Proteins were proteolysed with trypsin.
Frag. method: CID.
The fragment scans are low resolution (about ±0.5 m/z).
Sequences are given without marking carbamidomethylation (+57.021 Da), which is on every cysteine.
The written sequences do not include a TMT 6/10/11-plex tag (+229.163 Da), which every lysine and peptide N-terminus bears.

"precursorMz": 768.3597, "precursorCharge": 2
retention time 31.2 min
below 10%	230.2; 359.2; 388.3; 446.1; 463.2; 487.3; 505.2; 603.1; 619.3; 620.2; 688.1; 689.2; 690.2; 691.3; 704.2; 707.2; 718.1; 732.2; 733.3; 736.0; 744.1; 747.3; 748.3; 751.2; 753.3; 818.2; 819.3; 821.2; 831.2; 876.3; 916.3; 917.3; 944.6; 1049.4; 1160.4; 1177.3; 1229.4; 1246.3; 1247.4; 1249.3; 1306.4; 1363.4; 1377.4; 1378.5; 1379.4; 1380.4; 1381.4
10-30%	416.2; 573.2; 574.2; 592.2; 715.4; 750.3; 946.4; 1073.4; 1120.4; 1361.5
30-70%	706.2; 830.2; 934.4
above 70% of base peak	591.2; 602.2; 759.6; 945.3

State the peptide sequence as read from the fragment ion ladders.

The precursor at m/z 768.3597, charge 2+, has a neutral mass of 1534.705 Da.

Here is the y series, read from the C-terminus and starting from water plus a proton (19.018):
y(n) 463.2: +444.2 = maybe K(+229.16) + S; order not shown
y(n) 591.2: +128.0 = Q
y(n) 706.2: +115.0 = D
y(n) 821.2: +115.0 = D
y(n) 934.4: +113.2 = L/I
y(n) 1049.4: +115.0 = D
y(n) 1120.4: +71.0 = A
From the last y ion to the whole peptide (MH+): 415.3 = maybe W, or A + D, or E + G, or S + V, after taking off the terminal +229.16; order not shown

b ions in order from the N-terminus, measured from a proton (1.007):
b(n) 416.2: +415.2 = maybe W, or A + D, or E + G, or S + V, after taking off the terminal +229.16; order not shown
b(n) 487.3: +71.1 = A
b(n) 602.2: +114.9 = D
b(n) 715.4: +113.2 = L/I
b(n) 830.2: +114.8 = D
b(n) 945.3: +115.1 = D
b(n) 1073.4: +128.1 = Q
b(n) 1160.4: +87.0 = S
b(n) 1247.4: +87.0 = S
b(n) 1361.5: +114.1 = N
MH+ - H2O - last b ion: 156.2 = R

These steps get as far as [415.2]ADLDDQSSNR, leaving the gaps open. Leu and Ile weigh the same, so both are written L.

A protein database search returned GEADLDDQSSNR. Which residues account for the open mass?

Gap 415.2 -> [+229.1629]-GE (415.227)
Peptide mass: 1534.706 Da (calculated).

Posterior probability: 99%
Peaks accounted for:
  388.3 a2
  416.2 b2
  446.1 y4-NH3
  463.2 y4
  487.3 b3
  573.2 y5-H2O
  574.2 a4 or y5-NH3
  591.2 y5
  592.2 y5+i
  602.2 b4
  603.1 b4+i
  688.1 y6-H2O
  689.2 y6-NH3
  690.2 y6-NH3+i
  706.2 y6
  707.2 y6+i
  715.4 b5
  759.6 precursor-H2O(2+)
  821.2 y7
  830.2 b6
  831.2 b6+i
  916.3 y8-H2O
  934.4 y8
  945.3 b7
  946.4 b7+i
  1049.4 y9
  1073.4 b8
  1120.4 y10
  1160.4 b9
  1229.4 b10-H2O
  1247.4 b10
  1361.5 b11